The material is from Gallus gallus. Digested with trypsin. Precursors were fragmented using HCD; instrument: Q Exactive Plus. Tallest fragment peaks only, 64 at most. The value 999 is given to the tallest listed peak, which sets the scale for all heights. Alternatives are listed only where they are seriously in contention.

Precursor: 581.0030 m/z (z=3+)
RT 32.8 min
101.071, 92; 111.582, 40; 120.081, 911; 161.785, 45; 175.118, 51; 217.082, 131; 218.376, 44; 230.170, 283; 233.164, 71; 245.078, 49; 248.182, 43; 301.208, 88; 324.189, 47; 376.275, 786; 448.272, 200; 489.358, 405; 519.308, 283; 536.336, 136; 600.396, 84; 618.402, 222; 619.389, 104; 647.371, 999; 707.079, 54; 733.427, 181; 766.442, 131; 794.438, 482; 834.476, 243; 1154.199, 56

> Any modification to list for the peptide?
Yes. Modification entry: a TMT 6/10/11-plex tag on the N-terminus and a TMT 6/10/11-plex tag on K11.

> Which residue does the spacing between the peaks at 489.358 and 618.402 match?
Observed 129.044, residue mass 129.043, matched to glutamate (E).

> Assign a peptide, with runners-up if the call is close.
1) [+229.1629]-AFAQFLTDEIK[+229.1629] [99%]

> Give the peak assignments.
647.37: b4; 120.08: immonium F; 376.28: y1; 794.44: b5; 489.36: y2; 230.17: intact tag; 519.31: b3; 834.48: y5; 618.40: y3; 448.27: b2; 733.43: y4; 766.44: a5; 217.08: int. TD; 101.07: immonium Q; 301.21: b1; 600.40: y3-H2O; 245.08: int. DE

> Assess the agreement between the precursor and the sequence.
A theoretical m/z of 581.0027 puts the error at +0.5 ppm.